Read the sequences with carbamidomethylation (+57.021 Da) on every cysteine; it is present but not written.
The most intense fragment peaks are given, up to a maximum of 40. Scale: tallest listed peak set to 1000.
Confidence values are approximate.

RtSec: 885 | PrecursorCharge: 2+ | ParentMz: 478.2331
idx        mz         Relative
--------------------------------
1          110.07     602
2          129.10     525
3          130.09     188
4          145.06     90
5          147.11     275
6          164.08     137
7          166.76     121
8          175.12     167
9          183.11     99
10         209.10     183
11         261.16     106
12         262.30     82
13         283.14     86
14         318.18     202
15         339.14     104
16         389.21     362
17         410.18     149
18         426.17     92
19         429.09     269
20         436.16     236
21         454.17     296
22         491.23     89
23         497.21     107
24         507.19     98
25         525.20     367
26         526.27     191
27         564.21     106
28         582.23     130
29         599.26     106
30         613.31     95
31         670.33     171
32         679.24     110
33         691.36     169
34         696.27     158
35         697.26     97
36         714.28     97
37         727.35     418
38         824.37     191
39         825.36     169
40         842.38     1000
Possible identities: {"IN(deam)GGSHAGNK": 0.99}
Molecular formula: C38H62N14O15; Calculated mass: 954.4519 Da; Precursor mass error: -0.3 ppm; Bond coverage: 9 of 9; Precursor neutral mass: 954.452 Da
Ions assigned: 147.11 = y1, 261.16 = y2, 318.18 = y3, 389.21 = y4, 526.27 = y5, 613.31 = y6, 670.33 = y7, 727.35 = y8, 842.38 = y9, 129.10 = y1-H2O, 130.09 = y1-NH3, 824.37 = y9-H2O, 145.06 = internal GS, 209.10 = internal HA, 339.14 = internal GGSH, 110.07 = imm(H)

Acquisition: The sample was obtained from Homo sapiens. Sample conditions: clinical group: histologically normal; time: adult; material: monocytes; extract: basic reversed-phase peptide fractionation; method: basic reversed-phase fractionation, LTQ Orbitrap Velos; fraction: 04. Fragment ions were generated by HCD.